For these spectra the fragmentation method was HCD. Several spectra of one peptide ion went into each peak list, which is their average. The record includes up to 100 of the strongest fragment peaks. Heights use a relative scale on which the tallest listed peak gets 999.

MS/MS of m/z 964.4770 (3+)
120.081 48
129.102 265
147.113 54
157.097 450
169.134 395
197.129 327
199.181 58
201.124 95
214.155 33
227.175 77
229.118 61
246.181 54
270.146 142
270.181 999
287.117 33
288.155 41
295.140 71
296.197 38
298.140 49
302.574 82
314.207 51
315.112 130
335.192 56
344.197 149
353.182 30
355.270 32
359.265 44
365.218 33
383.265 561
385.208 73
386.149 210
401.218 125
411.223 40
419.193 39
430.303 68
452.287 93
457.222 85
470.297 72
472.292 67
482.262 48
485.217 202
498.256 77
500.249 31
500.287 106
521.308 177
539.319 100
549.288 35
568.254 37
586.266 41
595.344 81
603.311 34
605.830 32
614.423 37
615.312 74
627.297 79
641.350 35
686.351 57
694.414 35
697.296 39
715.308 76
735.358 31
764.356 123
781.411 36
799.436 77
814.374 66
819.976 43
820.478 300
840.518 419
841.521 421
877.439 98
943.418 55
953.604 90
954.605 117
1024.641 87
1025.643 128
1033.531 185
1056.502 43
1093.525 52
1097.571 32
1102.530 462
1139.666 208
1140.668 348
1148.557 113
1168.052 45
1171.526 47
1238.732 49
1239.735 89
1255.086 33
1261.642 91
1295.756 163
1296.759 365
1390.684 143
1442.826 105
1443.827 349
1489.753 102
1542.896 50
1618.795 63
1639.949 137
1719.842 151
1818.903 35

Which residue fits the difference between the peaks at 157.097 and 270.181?
They sit 113.084 apart, and that matches leucine or isoleucine (L/I) (residue mass 113.084).

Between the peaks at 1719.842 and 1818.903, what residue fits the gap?
The distance between the peaks is 99.061, which fits the residue mass of valine (V), 99.068.

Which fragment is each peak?
147.113 → y1 +K
335.192 → y3 +ST
498.256 → y4 +Y
627.297 → y5 +E
764.356 → y6 +H
877.439 → y7 +L
1033.531 → y9 +GV
1148.557 → y10 +D
1261.642 → y11 +I
1390.684 → y12 +E
1489.753 → y13 +V
1618.795 → y14 +E
1719.842 → y15 +T
1818.903 → y16 +V
1102.530 → y20 2+
1168.052 → y21 2+ +M
1255.086 → y23 2+ +SS
157.097 → b1 +[Carbamyl]-I
270.181 → b2 +L
383.265 → b3 +L
470.297 → b4 +S
1093.525 → y20-H2O 2+
452.287 → b4-H2O
539.319 → b5-H2O
129.102 → a1
355.270 → a3
270.146 → internal LSS-H2O
288.155 → internal LSS
296.197 → internal LLS-H2O
314.207 → internal LLS
315.112 → internal PGC[Carbamidomethyl]
385.208 → internal IDGV
386.149 → internal PGC[Carbamidomethyl]A
419.193 → internal LSSM
457.222 → internal VEID
485.217 → internal PGC[Carbamidomethyl]AV
586.266 → internal PGC[Carbamidomethyl]AVT

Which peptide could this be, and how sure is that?
[Carbamyl]-ILLSSMPGC[Carbamidomethyl]AVTEVEIDGVLHEYSTK - 0.99

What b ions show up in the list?
b1, b2, b3 and b4.

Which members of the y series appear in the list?
y1, y3, y4, y5, y6, y7, y9, y10, y11, y12, y13, y14, y15, y16, y20, y21 and y23.

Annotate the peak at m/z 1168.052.
At m/z 1168.052: y21 2+, corresponding to the last 21 residues (MPGCAVTEVEIDGVLHEYSTK), charge 2+.